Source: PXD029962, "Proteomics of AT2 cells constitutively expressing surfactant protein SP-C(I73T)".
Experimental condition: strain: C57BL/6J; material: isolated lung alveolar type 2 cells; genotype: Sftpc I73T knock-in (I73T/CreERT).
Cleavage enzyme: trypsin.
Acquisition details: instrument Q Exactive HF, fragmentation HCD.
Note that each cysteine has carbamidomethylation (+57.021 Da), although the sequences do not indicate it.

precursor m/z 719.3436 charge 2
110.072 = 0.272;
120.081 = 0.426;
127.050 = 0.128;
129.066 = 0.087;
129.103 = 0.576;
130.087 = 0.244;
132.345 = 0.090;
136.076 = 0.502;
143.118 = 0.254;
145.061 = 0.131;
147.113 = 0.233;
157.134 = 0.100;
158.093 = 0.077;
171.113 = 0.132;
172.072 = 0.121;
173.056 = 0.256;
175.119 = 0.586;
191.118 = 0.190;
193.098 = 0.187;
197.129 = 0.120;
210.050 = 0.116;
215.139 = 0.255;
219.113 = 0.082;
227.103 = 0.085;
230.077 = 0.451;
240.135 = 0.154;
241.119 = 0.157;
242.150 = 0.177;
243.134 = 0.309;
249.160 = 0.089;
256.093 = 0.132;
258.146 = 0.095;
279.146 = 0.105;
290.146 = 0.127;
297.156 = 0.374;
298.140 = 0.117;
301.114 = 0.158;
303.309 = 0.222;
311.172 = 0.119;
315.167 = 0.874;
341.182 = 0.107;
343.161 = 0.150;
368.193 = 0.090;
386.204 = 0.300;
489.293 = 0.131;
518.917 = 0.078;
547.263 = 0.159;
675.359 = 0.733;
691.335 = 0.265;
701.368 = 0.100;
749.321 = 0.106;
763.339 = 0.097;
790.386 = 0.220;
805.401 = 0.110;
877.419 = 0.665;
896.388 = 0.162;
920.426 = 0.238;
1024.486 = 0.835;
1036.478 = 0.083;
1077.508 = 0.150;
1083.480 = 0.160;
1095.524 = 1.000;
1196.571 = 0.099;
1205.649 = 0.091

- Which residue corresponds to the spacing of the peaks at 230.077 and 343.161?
  Measured gap 113.084 versus residue mass 113.084: a match to leucine or isoleucine (L/I).

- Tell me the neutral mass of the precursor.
  1436.673 Da, found by subtracting 1.00728 from the m/z and multiplying the difference by 2.

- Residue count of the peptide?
  Peptide length = 13 residues.

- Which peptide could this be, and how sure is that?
  GN[Deamidated]GIAFSDGERWK
Estimated probability: 0.95
Not ruled out: n/a

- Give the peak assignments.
  147.113  y(1)+
489.293  y(3)+
675.359  y(5)+
790.386  y(6)+
877.419  y(7)+
1024.486  y(8)+
1095.524  y(9)+
173.056  b(2)+
230.077  b(3)+
343.161  b(4)+
129.103  y(1)-H2O+
130.087  y(1)-NH3+
1077.508  y(9)-H2O+
145.061  a(2)+
315.167  a(4)+
242.150  internal GIA
120.081  immonium F

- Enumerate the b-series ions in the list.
  b2, b3 and b4.